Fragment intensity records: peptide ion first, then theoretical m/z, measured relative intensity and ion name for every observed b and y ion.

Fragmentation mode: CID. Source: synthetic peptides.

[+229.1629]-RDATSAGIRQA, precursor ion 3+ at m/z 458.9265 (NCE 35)
193.639	10	b1++
218.114	2	y2
251.153	44	b2++
272.664	4	y5++
286.671	6	b3++
308.182	2	y6++
337.195	8	b4++
351.698	2	y7++
374.215	10	y3
380.711	15	b5++
386.271	69	b1
402.222	10	y8++
416.230	12	b6++
437.741	46	y9++
444.740	100	b7++
487.299	21	y4
501.298	40	b2
544.320	42	y5
572.335	8	b3
579.333	21	b9++
615.357	23	y6
673.383	2	b4
702.389	19	y7
760.415	2	b5
803.437	6	y8
874.474	15	y9
888.474	4	b7

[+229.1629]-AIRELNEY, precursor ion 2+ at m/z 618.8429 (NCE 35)
182.081	2	y1
301.207	8	b1
311.124	2	y2
350.221	11	b4++
406.763	6	b5++
412.201	1	y6++
414.291	12	b2
425.167	2	y3
463.785	30	b6++
468.743	2	y7++
528.306	100	b7++
570.393	5	b3
699.435	3	b4
812.519	4	b5
823.394	6	y6
926.562	6	b6
936.479	9	y7
1055.605	3	b7

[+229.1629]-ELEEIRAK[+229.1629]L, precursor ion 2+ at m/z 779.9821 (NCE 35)
358.753	2	y4++
359.213	3	b1
415.295	2	y5++
472.297	5	b2
479.816	2	y6++
489.360	8	y2
500.287	1	b6++
535.806	2	b7++
544.337	2	y7++
560.397	4	y3
601.339	19	b3
714.435	100	b8++
716.498	12	y4
730.382	12	b4
829.582	13	y5
843.466	2	b5
958.625	4	y6
999.567	7	b6
1070.604	3	b7
1087.667	3	y7
1200.751	4	y8

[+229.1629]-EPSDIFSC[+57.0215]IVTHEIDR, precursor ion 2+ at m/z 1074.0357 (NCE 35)
359.213	37	b1
403.230	7	y3
456.266	2	b2
532.273	7	y4
543.298	3	b3
571.785	1	y9++
658.325	100	b4
669.331	13	y5
745.377	4	y12++
770.379	29	y6
771.409	26	b5
802.891	1	y13++
808.403	4	b12++
846.406	3	y14++
869.448	28	y7
872.924	12	b13++
894.933	49	y15++
918.477	22	b6
929.466	11	b14++
982.532	10	y8
986.980	15	b15++
1005.509	10	b7
1142.562	13	y9
1165.540	9	b8
1229.594	28	y10
1278.624	16	b9
1376.663	35	y11
1377.692	39	b10
1478.740	9	b11
1489.747	97	y12
1604.774	5	y13
1615.799	9	b12
1691.806	3	y14
1744.841	11	b13
1788.859	72	y15
1857.925	2	b14
1972.952	35	b15

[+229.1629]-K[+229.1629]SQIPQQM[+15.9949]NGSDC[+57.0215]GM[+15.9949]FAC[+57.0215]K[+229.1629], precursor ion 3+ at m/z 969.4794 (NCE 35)
376.276	2	y1
458.305	2	b4++
536.306	3	y2
570.861	2	b6++
587.428	2	b1
607.344	3	y3
634.890	2	b7++
689.294	1	y10++
708.408	2	b8++
754.412	3	y4
765.429	2	b9++
793.940	1	b10++
802.519	2	b3
837.456	2	b11++
894.969	6	b12++
901.447	1	y5
915.603	12	b4
947.891	100	y14++
958.469	2	y6
996.418	4	y15++
1003.495	1	b14++
1052.960	1	y16++
1118.499	5	y7
1140.714	2	b6
1150.547	2	b16++
1186.066	2	b17++
1233.526	1	y8
1268.773	1	b7
1320.558	1	y9
1377.580	3	y10

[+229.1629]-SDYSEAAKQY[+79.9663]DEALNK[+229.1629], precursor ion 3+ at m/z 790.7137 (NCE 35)
302.205	2	y3++
317.202	3	b1
337.724	4	y4++
376.276	46	y1
402.245	2	y5++
432.229	6	b2
459.758	2	y6++
490.319	100	y2
541.272	18	b8++
581.273	4	y7++
595.292	4	b3
603.403	68	y3
605.301	20	b9++
645.302	17	y8++
674.440	42	y4
682.325	10	b4
709.350	31	y9++
726.816	29	b10++
744.868	11	y10++
780.387	34	y11++
803.482	21	y5
811.367	7	b5
844.908	16	y12++
848.851	61	b12++
882.404	8	b6
884.369	84	b13++
918.509	35	y6
940.911	74	b14++
969.956	5	y14++
997.933	12	b15++
1027.469	3	y15++
1081.536	22	b8
1161.539	13	y7
1209.595	7	b9
1289.598	5	y8
1452.625	2	b10

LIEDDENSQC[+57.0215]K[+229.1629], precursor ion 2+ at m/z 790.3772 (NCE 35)
227.175	5	b2
356.218	12	b3
376.276	43	y1
433.224	1	y5++
471.245	13	b4
497.745	1	y6++
536.306	100	y2
555.258	3	y7++
586.272	14	b5
612.772	7	y8++
664.365	39	y3
677.293	80	y9++
715.314	25	b6
733.835	16	y10++
751.397	68	y4
829.357	13	b7
865.440	36	y5
916.389	11	b8
994.482	18	y6
1044.448	21	b9
1109.509	18	y7
1204.479	16	b10
1224.536	24	y8
1353.579	12	y9

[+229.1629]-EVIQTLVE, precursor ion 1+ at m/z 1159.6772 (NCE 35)
359.213	4	b1
458.281	9	b2
571.365	14	b3
699.424	23	b4
800.472	32	b5
801.472	1	y7
913.556	63	b6
1012.624	100	b7

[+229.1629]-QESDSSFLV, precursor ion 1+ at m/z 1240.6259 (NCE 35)
358.229	2	b1
487.271	9	b2
574.303	5	b3
689.330	57	b4
776.362	14	b5
863.394	25	b6
1010.463	66	b7
1123.547	100	b8

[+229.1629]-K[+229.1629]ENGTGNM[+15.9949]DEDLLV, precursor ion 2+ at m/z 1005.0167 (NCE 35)
580.327	6	b7++
587.428	6	b1
588.324	2	y5
653.845	3	b8++
703.351	3	y6
716.471	10	b2
775.880	11	b10++
830.514	8	b3
833.393	100	b11++
850.386	5	y7
887.535	15	b4
889.935	74	b12++
946.477	74	b13++
964.429	35	y8
988.583	6	b5
1045.604	3	b6
1159.647	5	b7

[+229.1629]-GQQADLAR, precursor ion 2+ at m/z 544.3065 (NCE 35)
175.119	11	y1
246.156	1	y2
287.192	3	b1
359.240	71	y3
415.250	4	b2
474.267	2	y4
614.346	5	b4
673.363	3	y6
729.373	100	b5
801.421	2	y7
842.457	11	b6
913.494	16	b7

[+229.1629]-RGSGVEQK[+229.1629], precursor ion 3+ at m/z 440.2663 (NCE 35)
188.642	2	y1++
193.639	4	b1++
222.150	6	b2++
252.671	5	y2++
265.666	6	b3++
294.177	16	b4++
317.192	6	y3++
343.711	23	b5++
366.726	4	y4++
376.276	81	y1
386.271	19	b1
395.237	11	y5++
408.232	100	b6++
467.264	3	y7++
472.262	37	b7++
504.334	72	y2
530.325	3	b3
587.346	7	b4
633.377	34	y3
686.415	11	b5
732.445	3	y4
789.467	2	y5
815.457	11	b6
876.499	2	y6
943.516	1	b7

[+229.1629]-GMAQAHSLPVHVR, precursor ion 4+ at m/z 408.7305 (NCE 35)
175.119	14	y1
206.127	30	y3++
255.661	1	y4++
274.187	39	y2
287.192	1	b1
304.187	32	y5++
315.519	33	y8+++
339.198	10	y9+++
360.729	3	y6++
381.884	3	y10+++
411.246	4	y3
413.216	4	b6++
418.232	10	b2
449.243	8	y12+++
453.578	14	b11+++
456.732	18	b7++
472.775	20	y8++
486.601	2	b12+++
489.269	17	b3
508.293	12	y9++
510.315	13	y4
513.274	100	b8++
561.800	7	b9++
607.367	19	y5
607.841	9	y11++
611.334	51	b10++
617.328	17	b4
673.362	1	y12++
679.864	1	b11++
688.365	16	b5
720.452	4	y6
807.484	6	y7